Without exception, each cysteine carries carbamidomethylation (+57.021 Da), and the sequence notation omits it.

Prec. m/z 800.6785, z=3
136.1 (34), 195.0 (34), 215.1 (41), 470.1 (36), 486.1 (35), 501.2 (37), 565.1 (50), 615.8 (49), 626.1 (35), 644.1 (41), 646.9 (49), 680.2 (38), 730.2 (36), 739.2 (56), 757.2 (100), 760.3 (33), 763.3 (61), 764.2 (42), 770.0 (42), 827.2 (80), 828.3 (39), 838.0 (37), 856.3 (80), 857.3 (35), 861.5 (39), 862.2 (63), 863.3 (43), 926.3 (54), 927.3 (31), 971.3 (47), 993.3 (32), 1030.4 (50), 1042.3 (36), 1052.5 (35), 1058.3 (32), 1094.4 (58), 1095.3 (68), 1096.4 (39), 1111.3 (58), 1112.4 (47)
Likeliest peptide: GHDCSSIVDASLTMVM[Oxidation]DGDM[Oxidation]VK
P(correct): 95%
Modifications: oxidation on M16 and oxidation on M20
Chemical formula: C95H158N26O38S4
Matched intensity: 45%
Bonds covered: 10 of 21
Protein: Glyceraldehyde-3-phosphate dehydrogenase (Tery_4030, Q10XH6)
Organism: Trichodesmium erythraeum
Precursor neutral mass: 2399.014 Da
Interpreted peaks: 195.0 [b2]; 470.1 [b4]; 486.1 [b9++]; 565.1 [y5 or b11++]; 626.1 [b6-H2O]; 644.1 [b6]; 680.2 [y6]; 739.2 [b7-H2O]; 757.2 [b7]; 827.2 [y7]; 828.3 [y7 isotope]; 856.3 [b8]; 857.3 [b8 isotope]; 926.3 [y8]; 927.3 [y8 isotope]; 971.3 [b9]; 1042.3 [b10]

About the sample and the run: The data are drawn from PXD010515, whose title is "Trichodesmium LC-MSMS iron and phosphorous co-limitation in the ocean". The sample comes from Trichodesmium erythraeum IMS101. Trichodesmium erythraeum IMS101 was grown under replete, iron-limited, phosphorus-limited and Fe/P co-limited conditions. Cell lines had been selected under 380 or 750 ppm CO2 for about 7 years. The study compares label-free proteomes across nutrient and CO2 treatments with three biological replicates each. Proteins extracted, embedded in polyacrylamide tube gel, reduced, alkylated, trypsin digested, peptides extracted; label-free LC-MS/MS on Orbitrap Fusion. The sample: strain: IMS101. Peptides were generated by digestion with trypsin. The peptides were measured on Orbitrap Fusion. Fragment m/z values are accurate only to about 0.5.